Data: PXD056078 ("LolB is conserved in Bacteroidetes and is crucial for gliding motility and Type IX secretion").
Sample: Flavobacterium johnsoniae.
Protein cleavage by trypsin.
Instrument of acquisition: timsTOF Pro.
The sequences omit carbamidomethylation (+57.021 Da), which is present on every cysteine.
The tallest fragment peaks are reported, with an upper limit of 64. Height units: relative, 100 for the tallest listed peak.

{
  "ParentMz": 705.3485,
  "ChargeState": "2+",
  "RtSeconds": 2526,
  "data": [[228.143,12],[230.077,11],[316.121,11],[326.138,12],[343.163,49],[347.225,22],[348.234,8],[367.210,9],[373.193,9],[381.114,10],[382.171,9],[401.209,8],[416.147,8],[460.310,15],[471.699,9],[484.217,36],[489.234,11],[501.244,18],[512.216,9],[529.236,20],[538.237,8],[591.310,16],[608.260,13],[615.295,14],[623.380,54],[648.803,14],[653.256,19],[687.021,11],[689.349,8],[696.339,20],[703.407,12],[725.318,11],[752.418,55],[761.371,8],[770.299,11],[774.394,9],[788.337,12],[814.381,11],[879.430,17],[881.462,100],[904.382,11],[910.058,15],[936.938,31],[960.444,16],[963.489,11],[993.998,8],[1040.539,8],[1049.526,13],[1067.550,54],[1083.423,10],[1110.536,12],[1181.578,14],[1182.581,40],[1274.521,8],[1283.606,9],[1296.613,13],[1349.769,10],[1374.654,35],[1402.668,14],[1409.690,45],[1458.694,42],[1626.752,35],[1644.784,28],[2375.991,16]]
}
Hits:
1. LNDWEEYITVK 99%
Modified residues: none | Calculated monoisotopic mass: 1408.6874 Da | Precursor error: -3.5 ppm | Explained intensity: 47% | Bonds covered: 8 of 10 | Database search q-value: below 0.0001 | Protein: Peptidase S24 (BKM63_11490, A0A1J7BU62) | Residues: 170-180 | Protein's organism: Flavobacterium johnsoniae | Neutral mass: 1408.682 Da
Fragment ions:
mz,ion
230.077,ND internal
326.138,b3-NH3
343.163,b3
347.225,y3
460.310,y4
501.244,a4
512.216,b4-NH3
529.236,b4
623.380,y5
648.803,y10²⁺
696.339,prec-H2O²⁺
752.418,y6
770.299,b6-NH3
881.462,y7
1049.526,y8-H2O
1067.550,y8
1182.581,y9
1296.613,y10
1409.690,prec
Probably mixed in: ELDLWGGYAYDESKDVVR (3+), giving y6 703.407, y9 1110.536, y10 1181.578, y13 1458.694